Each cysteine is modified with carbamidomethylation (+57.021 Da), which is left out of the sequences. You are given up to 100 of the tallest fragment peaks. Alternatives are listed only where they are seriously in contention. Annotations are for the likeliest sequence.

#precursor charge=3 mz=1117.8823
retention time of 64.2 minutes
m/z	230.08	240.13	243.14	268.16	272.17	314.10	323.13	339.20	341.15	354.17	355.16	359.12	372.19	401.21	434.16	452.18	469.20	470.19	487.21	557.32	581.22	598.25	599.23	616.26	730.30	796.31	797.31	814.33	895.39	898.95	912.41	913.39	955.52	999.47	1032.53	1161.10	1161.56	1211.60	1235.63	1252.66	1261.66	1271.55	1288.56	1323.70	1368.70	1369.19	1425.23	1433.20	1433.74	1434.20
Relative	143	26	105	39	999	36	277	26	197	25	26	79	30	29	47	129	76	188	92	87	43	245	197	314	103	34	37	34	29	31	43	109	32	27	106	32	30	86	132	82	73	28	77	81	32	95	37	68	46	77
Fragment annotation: 230.08 [int DN]; 240.13 [int APA]; 243.14 [int NK]; 268.16 [int PVA]; 272.17 [y2]; 339.20 [int PVAA]; 354.17 [int NKE-H2O]; 355.16 [int EQP]; 359.12 [b3]; 372.19 [int NKE]; 401.21 [y3]; 469.20 [b4-H2O]; 470.19 [b4-NH3]; 487.21 [b4]; 557.32 [y4]; 598.25 [b5-H2O]; 599.23 [b5-NH3]; 616.26 [b5]; 730.30 [b6]; 814.33 [b7-NH3]; 898.95 [y17²⁺]; 912.41 [b8-H2O]; 913.39 [b8-NH3]; 955.52 [y8]; 1032.53 [y20²⁺]; 1161.10 [y22²⁺]; 1211.60 [y23²⁺]; 1235.63 [y11-NH3]; 1252.66 [y11]; 1271.55 [b11-NH3]; 1288.56 [b11]; 1323.70 [y12]; 1368.70 [y26²⁺]; 1369.19 [y26²⁺ iso1]; 1433.20 [y27²⁺]
Interpretation: (ac)-SDNKENTVTEQPVAAATTEAPAEVVAEREPR
Reliability: good
PTMs: acetylation on the N-terminus; Elemental formula: C139H227N41O55; Precursor error: +0.7 ppm; Intensity explained: 78%; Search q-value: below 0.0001; Observed mass: 3350.625 Da; Residues whose order the peaks leave open: S1-N3, T7-V8, E10-Q11, P12-A14, A15-E19, P21-E23, V24-E27, P30-R31

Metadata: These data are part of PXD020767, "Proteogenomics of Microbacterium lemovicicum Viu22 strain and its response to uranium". The sample material stems from Microbacterium sp. LEw-1055. Recorded for this sample: strain: Viu22. Digestion of the proteins employed trypsin. Acquired on Q Exactive HF.